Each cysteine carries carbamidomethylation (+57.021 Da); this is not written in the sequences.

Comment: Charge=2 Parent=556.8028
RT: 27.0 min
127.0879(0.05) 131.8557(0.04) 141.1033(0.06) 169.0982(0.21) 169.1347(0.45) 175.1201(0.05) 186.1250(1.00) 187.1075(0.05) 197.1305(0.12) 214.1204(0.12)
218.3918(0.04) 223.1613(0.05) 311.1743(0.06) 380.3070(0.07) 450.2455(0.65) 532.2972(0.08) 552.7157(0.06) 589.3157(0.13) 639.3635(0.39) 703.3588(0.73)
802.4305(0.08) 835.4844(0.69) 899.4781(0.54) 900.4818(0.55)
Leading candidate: NVPVNGPM[+15.9949]LR
How sure: 0.99
PTMs: oxidation on M8; Formula: C47H81N15O14S; Monoisotopic mass: 1111.5808 Da; Intensity explained: 90%; Species: Homo sapiens; Residues whose order the peaks leave open: N1-V2, P7-L9
What each peak is:
186.1250  a2
703.3588  y6
835.4844  y8-CH4SO
450.2455  y8²⁺
900.4818  y8 13C
899.4781  y8
169.1347  int(VP-CO)
639.3635  y6-CH4SO
589.3157  y5
214.1204  b2
197.1305  int(VP)
802.4305  y7
532.2972  y4
311.1743  b3
175.1201  y1

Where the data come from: Sample organism: Homo sapiens. Fragmentation: HCD.